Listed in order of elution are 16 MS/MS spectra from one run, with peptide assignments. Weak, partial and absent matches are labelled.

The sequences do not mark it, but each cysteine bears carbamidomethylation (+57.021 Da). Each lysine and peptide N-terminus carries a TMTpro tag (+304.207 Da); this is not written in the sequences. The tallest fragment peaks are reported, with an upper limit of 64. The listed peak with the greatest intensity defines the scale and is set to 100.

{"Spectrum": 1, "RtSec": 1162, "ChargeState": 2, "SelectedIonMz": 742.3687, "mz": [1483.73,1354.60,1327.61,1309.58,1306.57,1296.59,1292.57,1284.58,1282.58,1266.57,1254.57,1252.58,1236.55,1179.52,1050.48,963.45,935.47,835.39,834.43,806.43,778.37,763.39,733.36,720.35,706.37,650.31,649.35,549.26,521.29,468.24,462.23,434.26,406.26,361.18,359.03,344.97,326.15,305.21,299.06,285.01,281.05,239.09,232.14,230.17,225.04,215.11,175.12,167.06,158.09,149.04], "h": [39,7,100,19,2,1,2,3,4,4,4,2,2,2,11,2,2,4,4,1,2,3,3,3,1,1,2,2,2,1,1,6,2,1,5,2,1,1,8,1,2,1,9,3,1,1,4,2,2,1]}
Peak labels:
y1: 175.12
y2: 232.14
y3: 361.18
y4: 462.23
y5: 549.26
y6: 650.31
y8: 778.37
y9: 835.39
y10: 963.45
y11: 1050.48
b1: 434.26
b2: 521.29
b3: 649.35
b4: 706.37
b5: 763.39
b6: 834.43
b7: 935.47
y1-NH3: 158.09
y2-NH3: 215.11
a1: 406.26
a6: 806.43
parent-H2O²⁺: 733.36
parent: 1483.73
cleaved tag: 305.21
Potential peptides: {"ESQGGATSTEGR": "99%"}

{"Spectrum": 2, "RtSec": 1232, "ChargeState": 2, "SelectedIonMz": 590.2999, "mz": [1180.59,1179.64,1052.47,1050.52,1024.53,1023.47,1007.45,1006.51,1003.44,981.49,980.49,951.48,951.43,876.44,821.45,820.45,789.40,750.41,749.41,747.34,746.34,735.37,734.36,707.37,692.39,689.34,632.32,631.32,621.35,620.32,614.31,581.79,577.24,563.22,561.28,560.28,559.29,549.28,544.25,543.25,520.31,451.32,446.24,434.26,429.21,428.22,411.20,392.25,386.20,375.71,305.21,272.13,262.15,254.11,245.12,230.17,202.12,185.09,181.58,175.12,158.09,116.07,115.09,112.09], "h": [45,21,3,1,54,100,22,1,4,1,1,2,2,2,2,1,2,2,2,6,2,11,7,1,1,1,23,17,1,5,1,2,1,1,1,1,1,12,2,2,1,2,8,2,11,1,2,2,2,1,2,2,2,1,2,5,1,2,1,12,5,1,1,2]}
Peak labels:
y1: 175.12
y2: 262.15
y4: 446.24
y5: 560.28
y6: 631.32
y7: 746.34
b1: 434.26
b2: 549.28
b3: 620.32
b4: 734.36
y1-NH3: 158.09
y2-NH3: 245.12
y4-H2O: 428.22
y4-NH3: 429.21
y5-NH3: 543.25
imm R-NH3: 112.09
cleaved tag: 305.21
Potential peptides: {"EDANPSSR": "99%"}

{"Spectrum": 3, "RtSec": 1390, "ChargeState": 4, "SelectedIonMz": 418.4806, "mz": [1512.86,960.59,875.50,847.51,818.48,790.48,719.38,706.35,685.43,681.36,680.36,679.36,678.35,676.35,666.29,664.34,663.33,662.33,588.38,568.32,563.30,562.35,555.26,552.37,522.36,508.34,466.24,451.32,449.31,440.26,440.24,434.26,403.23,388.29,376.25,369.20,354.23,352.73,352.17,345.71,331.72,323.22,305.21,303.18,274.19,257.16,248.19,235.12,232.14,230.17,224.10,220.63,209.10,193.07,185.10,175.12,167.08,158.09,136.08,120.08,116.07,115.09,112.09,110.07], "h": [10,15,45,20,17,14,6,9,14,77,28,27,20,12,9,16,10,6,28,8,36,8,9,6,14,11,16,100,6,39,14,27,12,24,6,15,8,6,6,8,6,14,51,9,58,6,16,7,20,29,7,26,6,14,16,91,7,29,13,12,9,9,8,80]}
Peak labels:
y1: 175.12
y2: 232.14
y3: 369.20
y3²⁺: 185.10
y4: 440.24
y5: 555.26
b4²⁺: 345.71
b5: 818.48
b6: 875.50
y1-NH3: 158.09
y3-NH3: 352.17
y6-NH3: 666.29
a5: 790.48
a6: 847.51
imm H: 110.07
imm R-NH3: 112.09
cleaved tag: 305.21
Potential peptides: {"RGTAQGLQDAHGR": "99%"}

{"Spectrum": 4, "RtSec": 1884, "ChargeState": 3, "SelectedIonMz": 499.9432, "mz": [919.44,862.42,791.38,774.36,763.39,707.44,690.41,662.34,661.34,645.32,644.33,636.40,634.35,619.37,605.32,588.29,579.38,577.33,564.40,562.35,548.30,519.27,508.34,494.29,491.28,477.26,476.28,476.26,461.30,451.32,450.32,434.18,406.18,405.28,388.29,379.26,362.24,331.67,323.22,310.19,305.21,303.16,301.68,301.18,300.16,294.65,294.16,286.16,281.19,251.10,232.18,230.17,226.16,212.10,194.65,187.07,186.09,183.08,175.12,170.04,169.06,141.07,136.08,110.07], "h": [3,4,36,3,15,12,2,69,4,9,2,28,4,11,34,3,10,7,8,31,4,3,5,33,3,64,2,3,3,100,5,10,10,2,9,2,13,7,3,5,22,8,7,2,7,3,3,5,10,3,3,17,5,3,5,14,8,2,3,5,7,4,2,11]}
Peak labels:
y1: 451.32
y1²⁺: 226.16
y2: 579.38
y3: 636.40
y4: 707.44
b1: 362.24
b2: 477.26
b3: 605.32
b4: 662.34
b5: 791.38
b6: 862.42
b7: 919.44
y2-NH3: 562.35
y3-NH3: 619.37
y3-NH3²⁺: 310.19
y4-NH3: 690.41
b3-NH3: 588.29
b4-H2O: 644.33
b4-NH3: 645.32
b5-NH3: 774.36
a3: 577.33
a4: 634.35
a5: 763.39
internal-GE-H2O: 169.06
internal-QG: 186.09
internal-GE: 187.07
cleaved tag: 305.21
Potential peptides: {"GDQGEAGQK": "99%"}

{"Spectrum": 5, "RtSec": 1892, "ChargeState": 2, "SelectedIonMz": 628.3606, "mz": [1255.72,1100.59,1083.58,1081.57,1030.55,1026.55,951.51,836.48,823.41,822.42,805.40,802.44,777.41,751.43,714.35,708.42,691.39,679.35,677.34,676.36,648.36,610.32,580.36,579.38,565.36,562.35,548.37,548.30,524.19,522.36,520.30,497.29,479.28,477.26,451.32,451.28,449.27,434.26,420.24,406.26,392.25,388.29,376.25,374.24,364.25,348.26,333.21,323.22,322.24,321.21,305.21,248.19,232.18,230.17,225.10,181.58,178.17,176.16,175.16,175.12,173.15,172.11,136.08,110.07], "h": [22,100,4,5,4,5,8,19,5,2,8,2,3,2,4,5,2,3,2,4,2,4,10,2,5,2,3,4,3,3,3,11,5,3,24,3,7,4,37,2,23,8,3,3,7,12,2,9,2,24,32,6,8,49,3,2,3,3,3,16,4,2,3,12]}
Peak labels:
y1: 451.32
y3: 579.38
y4: 708.42
y6: 836.48
b1: 420.24
b2: 477.26
b3: 548.30
b4: 677.34
b6: 805.40
y3-NH3: 562.35
y4-NH3: 691.39
a1: 392.25
a2: 449.27
a3: 520.30
a6: 777.41
parent: 1255.72
cleaved tag: 305.21
Potential peptides: {"DGAEAGK": "60%", "GDAEAGK": "15%"}
The order of two neighbouring residues is in doubt.

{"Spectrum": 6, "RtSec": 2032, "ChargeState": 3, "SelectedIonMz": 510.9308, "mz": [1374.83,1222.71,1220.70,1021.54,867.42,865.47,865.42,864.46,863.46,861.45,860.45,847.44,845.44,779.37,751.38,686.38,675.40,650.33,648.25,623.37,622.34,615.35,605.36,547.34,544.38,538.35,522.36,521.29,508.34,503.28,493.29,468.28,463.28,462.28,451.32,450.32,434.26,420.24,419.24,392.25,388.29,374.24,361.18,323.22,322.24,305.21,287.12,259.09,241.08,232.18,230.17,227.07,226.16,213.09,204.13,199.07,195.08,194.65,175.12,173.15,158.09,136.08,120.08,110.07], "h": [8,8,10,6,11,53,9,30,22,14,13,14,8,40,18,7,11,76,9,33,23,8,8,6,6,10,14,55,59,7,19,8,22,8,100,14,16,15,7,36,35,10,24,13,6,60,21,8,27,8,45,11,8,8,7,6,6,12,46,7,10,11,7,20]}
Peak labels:
y1: 451.32
y1²⁺: 226.16
y2: 508.34
y3: 623.37
b1: 392.25
b2: 521.29
b3: 650.33
b4: 779.37
y3-H2O: 605.36
b2-H2O: 503.28
a2: 493.29
a3: 622.34
a4: 751.38
cleaved tag: 305.21
Potential peptides: {"SEEEEDGK": "99%"}

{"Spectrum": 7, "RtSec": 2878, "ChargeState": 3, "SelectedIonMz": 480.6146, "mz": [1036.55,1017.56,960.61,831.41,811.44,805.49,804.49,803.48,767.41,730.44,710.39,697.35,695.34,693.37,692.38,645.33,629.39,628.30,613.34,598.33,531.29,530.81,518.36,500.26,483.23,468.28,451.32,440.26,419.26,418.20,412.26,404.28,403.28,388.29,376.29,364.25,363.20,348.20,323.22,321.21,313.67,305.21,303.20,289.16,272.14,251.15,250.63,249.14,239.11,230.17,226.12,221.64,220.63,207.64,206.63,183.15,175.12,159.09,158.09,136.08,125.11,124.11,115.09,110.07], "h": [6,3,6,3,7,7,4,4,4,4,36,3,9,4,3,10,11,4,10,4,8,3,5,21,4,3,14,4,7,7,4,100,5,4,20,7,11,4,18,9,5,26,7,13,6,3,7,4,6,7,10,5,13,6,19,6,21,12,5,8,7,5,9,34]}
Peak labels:
y1: 175.12
y3: 363.20
y4: 500.26
y4²⁺: 250.63
y5: 613.34
y6: 710.39
y7: 811.44
y9: 1036.55
b1: 404.28
b3: 629.39
b4: 730.44
y1-NH3: 158.09
y4-NH3: 483.23
y6-H2O: 692.38
y6-NH3: 693.37
b7-NH3²⁺: 530.81
a1: 376.29
internal-PQ: 226.12
internal-HT: 239.11
internal-LH: 251.15
internal-PLH: 348.20
imm H: 110.07
cleaved tag: 305.21
Potential peptides: {"VPQTPLHTSR": "99%"}

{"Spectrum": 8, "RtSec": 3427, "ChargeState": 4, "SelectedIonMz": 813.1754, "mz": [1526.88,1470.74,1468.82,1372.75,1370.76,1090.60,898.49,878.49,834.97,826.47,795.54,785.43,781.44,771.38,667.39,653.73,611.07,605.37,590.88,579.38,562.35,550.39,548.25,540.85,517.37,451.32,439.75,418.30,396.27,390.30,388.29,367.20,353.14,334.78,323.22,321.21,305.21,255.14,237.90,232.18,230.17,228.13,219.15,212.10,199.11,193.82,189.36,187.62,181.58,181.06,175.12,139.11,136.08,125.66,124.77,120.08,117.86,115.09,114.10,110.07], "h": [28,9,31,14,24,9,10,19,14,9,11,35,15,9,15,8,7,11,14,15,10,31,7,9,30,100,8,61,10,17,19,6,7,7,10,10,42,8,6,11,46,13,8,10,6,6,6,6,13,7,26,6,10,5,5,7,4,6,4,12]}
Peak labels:
y1: 451.32
y3: 667.39
y4: 781.44
y5: 878.49
y5²⁺: 439.75
b4²⁺: 540.85
b5²⁺: 605.37
b8: 1468.82
b9²⁺: 785.43
b10²⁺: 834.97
y2-H2O: 562.35
cleaved tag: 305.21
Potential peptides: {"TIEKESGDTVQEETSEPNSEK": "90%"}

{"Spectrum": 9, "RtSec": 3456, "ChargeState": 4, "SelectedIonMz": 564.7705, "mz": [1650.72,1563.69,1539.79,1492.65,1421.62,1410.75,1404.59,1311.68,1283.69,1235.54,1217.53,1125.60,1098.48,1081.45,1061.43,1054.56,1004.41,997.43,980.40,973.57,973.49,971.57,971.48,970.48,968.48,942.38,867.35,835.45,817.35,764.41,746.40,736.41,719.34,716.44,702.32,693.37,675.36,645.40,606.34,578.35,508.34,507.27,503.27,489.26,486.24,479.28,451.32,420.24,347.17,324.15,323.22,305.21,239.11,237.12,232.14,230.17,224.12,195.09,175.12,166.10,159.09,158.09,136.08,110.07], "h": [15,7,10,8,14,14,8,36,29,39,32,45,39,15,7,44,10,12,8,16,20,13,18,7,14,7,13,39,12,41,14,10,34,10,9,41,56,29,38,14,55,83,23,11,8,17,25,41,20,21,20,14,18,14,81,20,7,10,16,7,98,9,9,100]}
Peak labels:
y1: 175.12
y2: 232.14
y3: 347.17
y4: 503.27
y6: 719.34
y8: 997.43
y9: 1098.48
y10: 1235.54
y11: 1421.62
y12: 1492.65
y13: 1563.69
y14: 1650.72
b1: 420.24
b2: 507.27
b3: 606.34
b4: 693.37
b5: 764.41
b6: 835.45
y1-NH3: 158.09
y4-NH3: 486.24
y6-NH3: 702.32
y7-NH3: 817.35
y8-NH3: 980.40
y9-NH3: 1081.45
y10-H2O: 1217.53
y11-NH3: 1404.59
b2-H2O: 489.26
b4-H2O: 675.36
b5-H2O: 746.40
a2: 479.28
a3: 578.35
a5: 736.41
internal-HT: 239.11
internal-WH: 324.15
imm H: 110.07
imm Y: 136.08
imm W: 159.09
cleaved tag: 305.21
Potential peptides: {"DSVSAAWHTYDTDRDGR": "99%"}

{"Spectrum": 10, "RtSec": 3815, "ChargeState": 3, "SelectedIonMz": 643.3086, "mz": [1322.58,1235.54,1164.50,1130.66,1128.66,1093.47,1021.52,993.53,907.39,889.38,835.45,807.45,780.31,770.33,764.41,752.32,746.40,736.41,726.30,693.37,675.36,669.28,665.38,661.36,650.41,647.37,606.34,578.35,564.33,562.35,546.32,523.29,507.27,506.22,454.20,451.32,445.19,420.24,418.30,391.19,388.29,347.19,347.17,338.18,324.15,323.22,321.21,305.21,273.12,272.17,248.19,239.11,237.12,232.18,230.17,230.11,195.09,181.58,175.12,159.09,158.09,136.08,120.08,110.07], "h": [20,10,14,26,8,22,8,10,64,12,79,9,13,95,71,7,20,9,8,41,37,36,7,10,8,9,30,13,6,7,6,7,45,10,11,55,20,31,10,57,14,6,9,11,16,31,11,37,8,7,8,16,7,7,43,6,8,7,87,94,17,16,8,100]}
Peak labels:
y1: 175.12
y3: 391.19
y4: 506.22
y5: 669.28
y6: 770.33
y7: 907.39
y7²⁺: 454.20
y8: 1093.47
y9: 1164.50
y10: 1235.54
y11: 1322.58
b1: 420.24
b2: 507.27
b3: 606.34
b4: 693.37
b5: 764.41
b6: 835.45
b7: 1021.52
y1-NH3: 158.09
y2-NH3: 273.12
y6-H2O: 752.32
y7-H2O: 889.38
y7-H2O²⁺: 445.19
b4-H2O: 675.36
b5-H2O: 746.40
a3: 578.35
a4: 665.38
a5: 736.41
a6: 807.45
a7: 993.53
internal-SAA: 230.11
internal-HT: 239.11
internal-WH: 324.15
imm H: 110.07
imm Y: 136.08
imm W: 159.09
cleaved tag: 305.21
Potential peptides: {"DSVSAAWHTYDTDR": "99%"}

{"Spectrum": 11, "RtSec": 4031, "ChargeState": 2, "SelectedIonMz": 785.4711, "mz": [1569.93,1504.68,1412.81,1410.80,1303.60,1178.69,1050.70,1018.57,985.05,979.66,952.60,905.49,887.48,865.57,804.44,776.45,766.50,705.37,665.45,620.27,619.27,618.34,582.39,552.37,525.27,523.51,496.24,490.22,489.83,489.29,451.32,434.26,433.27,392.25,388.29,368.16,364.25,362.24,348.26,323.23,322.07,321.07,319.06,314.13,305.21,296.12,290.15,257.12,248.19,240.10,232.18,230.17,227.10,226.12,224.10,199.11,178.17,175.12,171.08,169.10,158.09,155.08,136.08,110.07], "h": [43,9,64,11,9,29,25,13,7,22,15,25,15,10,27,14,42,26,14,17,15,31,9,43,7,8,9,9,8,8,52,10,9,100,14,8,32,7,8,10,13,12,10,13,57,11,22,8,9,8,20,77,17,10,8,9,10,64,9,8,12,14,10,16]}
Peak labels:
y1: 451.32
y2: 552.37
y3: 665.45
y4: 766.50
y5: 865.57
y6: 952.60
y8: 1178.69
b1: 392.25
b3: 618.34
b4: 705.37
b5: 804.44
b6: 905.49
b7: 1018.57
b6-H2O: 887.48
a1: 364.25
a5: 776.45
parent: 1569.93
internal-PES-H2O: 296.12
internal-PES: 314.13
cleaved tag: 305.21
Potential peptides: {"SPESVTLTK": "99%"}

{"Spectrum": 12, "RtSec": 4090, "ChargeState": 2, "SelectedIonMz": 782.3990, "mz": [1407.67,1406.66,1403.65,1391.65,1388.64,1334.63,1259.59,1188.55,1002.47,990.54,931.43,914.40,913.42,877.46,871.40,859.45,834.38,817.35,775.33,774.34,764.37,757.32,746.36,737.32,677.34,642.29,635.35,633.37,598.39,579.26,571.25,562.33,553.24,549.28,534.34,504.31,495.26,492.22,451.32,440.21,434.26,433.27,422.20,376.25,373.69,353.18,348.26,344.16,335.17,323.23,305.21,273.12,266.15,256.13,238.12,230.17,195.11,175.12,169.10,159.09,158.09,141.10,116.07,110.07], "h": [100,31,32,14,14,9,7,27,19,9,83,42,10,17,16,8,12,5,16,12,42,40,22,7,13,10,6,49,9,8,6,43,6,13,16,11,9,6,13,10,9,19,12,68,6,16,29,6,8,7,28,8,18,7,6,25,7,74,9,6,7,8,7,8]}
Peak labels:
y1: 175.12
y4: 492.22
y5: 579.26
y7: 737.32
y8: 834.38
y9: 931.43
y10: 1002.47
y11: 1188.55
b1: 376.25
b2: 562.33
b3: 633.37
y1-NH3: 158.09
y2-NH3: 273.12
y3-NH3: 344.16
y8-NH3: 817.35
y9-H2O: 913.42
y9-NH3: 914.40
a1: 348.26
a2: 534.34
internal-AP-CO: 141.10
internal-AP: 169.10
internal-PP: 195.11
internal-PAS-H2O: 238.12
internal-PAS: 256.13
internal-APP: 266.15
internal-PPAS: 353.18
internal-PPASS: 440.21
internal-PPASSM: 571.25
imm W: 159.09
cleaved tag: 305.21
Potential peptides: {"AWAPPASSMADR": "99%"}

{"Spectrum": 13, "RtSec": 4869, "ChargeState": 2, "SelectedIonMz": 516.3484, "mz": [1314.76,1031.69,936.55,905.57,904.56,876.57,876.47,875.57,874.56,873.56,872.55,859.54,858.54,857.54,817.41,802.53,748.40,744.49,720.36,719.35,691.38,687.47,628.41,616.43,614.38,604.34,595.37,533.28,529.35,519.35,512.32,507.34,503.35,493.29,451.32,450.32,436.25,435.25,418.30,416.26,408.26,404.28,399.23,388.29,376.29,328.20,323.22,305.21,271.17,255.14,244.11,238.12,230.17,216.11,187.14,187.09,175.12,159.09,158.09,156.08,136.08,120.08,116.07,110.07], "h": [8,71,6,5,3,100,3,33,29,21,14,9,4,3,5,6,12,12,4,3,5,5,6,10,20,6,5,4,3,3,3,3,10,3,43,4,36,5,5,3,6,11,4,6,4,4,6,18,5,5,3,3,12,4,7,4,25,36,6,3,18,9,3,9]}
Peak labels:
y1: 175.12
y4: 416.26
y5: 529.35
y6: 628.41
b1: 404.28
b2: 503.35
b3: 616.43
b4: 687.47
b5: 744.49
y1-NH3: 158.09
y2-NH3: 271.17
y3-NH3: 328.20
y4-NH3: 399.23
y5-NH3: 512.32
a1: 376.29
parent-H2O²⁺: 507.34
parent: 1031.69
cleaved tag: 305.21
Potential peptides: {"VVLAGLR": "40%", "VLVAGLR": "35%"}
The order of two neighbouring residues is in doubt.

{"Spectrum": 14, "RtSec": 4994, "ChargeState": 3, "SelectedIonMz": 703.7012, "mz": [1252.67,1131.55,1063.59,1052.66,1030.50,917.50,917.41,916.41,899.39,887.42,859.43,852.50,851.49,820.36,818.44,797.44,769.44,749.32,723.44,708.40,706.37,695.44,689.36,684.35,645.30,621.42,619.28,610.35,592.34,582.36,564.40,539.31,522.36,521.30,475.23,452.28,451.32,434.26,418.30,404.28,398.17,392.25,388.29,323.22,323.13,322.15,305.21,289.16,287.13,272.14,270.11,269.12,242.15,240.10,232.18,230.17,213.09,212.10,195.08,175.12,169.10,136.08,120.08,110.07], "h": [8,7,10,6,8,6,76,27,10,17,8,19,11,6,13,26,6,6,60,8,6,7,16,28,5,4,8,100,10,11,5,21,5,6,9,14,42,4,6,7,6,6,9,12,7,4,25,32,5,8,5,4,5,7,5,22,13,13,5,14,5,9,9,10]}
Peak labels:
y1: 175.12
y2: 289.16
y5: 619.28
y8: 916.41
b1: 452.28
b2: 539.31
b3: 610.35
b4: 723.44
b5: 851.49
y2-NH3: 272.14
y8-NH3: 899.39
b2-H2O: 521.30
b3-H2O: 592.34
a3: 582.36
a4: 695.44
imm F: 120.08
cleaved tag: 305.21
Potential peptides: {"FSALQQTLPAENTDNR": "99%"}

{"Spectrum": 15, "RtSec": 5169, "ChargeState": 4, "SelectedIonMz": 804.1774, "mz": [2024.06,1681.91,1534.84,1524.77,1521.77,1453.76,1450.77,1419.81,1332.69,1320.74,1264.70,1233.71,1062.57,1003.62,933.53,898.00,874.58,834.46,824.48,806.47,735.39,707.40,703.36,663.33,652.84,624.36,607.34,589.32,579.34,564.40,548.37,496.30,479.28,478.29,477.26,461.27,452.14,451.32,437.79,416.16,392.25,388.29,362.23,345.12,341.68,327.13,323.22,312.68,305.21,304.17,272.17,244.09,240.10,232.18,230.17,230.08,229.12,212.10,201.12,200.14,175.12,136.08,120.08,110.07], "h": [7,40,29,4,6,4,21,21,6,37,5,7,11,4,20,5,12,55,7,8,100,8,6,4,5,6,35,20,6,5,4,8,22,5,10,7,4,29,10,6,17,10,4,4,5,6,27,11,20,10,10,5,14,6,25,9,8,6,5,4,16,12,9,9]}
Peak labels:
y1: 175.12
y5: 874.58
y5²⁺: 437.79
y6: 1003.62
y8: 1233.71
y9: 1320.74
y10: 1419.81
y11: 1534.84
y12: 1681.91
y13²⁺: 898.00
y15: 2024.06
b1: 392.25
b2: 479.28
b3: 607.34
b4: 735.39
b5: 834.46
b6: 933.53
b7: 1062.57
b2-H2O: 461.27
b3-H2O: 589.32
a3: 579.34
a4: 707.40
a5: 806.47
internal-VE-CO: 201.12
internal-VE: 229.12
internal-DN: 230.08
internal-QD: 244.09
imm F: 120.08
cleaved tag: 305.21
Potential peptides: {"SSQQVVEQDNLFDVSTEEGPIKR": "99%"}

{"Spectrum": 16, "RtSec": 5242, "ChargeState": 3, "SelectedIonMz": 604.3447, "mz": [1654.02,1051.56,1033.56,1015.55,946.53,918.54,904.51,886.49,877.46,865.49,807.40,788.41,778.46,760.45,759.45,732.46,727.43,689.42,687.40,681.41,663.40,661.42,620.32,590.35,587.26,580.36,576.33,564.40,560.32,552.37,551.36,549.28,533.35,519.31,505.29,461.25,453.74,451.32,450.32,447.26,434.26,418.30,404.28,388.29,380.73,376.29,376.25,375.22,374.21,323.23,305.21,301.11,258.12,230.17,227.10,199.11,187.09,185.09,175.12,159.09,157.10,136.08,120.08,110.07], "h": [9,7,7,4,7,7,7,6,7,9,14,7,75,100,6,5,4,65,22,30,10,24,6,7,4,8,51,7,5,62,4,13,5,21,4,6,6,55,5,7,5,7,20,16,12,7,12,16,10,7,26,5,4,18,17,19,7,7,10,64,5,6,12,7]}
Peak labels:
y1: 451.32
y2: 552.37
y3: 681.41
y4: 778.46
y5: 865.49
b1: 404.28
b2: 519.31
b3: 576.33
b4: 689.42
b5: 760.45
b6: 946.53
b7: 1033.56
y3-H2O: 663.40
y4-H2O²⁺: 380.73
b7-H2O: 1015.55
a1: 376.29
a4: 661.42
a5: 732.46
a6: 918.54
internal-SP-CO: 157.10
internal-SP: 185.09
internal-PE-CO: 199.11
internal-PE: 227.10
internal-AW: 258.12
imm W: 159.09
cleaved tag: 305.21
Potential peptides: {"VDGIAWSPETK": "99%"}

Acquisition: Organism(s): Mus musculus. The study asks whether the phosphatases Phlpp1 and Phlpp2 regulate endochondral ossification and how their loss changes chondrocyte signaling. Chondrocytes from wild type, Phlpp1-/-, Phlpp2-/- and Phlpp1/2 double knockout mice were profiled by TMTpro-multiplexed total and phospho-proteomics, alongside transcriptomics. Sample details: material: chondrocytes; extract: total protein (unenriched); fraction: 06. Digested with trypsin. The instrument in this experiment was Orbitrap Fusion Lumos.